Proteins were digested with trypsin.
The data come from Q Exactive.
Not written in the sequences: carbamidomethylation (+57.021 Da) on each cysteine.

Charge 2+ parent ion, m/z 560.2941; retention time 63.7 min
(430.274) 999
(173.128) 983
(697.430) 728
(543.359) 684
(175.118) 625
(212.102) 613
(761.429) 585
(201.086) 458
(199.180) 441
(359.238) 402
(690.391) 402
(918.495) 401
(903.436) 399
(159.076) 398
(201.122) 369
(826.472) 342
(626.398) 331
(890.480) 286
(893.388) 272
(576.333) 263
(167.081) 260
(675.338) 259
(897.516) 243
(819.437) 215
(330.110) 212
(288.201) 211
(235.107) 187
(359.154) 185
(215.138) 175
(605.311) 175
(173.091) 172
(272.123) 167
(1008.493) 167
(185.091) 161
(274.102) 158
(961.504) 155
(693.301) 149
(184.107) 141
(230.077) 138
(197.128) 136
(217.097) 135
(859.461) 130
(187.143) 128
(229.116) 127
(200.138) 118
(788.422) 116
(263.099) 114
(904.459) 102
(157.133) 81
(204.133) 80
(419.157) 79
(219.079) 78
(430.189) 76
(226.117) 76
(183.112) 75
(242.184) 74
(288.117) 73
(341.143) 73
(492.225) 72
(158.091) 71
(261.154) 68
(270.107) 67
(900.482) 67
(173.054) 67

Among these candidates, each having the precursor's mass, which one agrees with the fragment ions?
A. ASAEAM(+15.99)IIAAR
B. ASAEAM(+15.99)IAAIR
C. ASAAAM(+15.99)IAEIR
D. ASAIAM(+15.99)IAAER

B
Ion matches (b and y): 10 for A, 12 for B, 6 for C and 4 for D.

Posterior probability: 0.99
Explained peaks:
158.091,y1-NH3
159.076,b2
175.118,y1
212.102,b3-H2O
270.107,internal-SAE-H2O
272.123,internal-AEA
288.117,internal-SAE
288.201,y2
341.143,b4-H2O
359.154,b4
359.238,y3
419.157,internal-AEAM(+15.99)
430.189,b5
430.274,y4
543.359,y5
626.398,y6-CH4SO
690.391,y6
697.430,y7-CH4SO
761.429,y7
826.472,y8-CH4SO
890.480,y8
897.516,y9-CH4SO
961.504,y9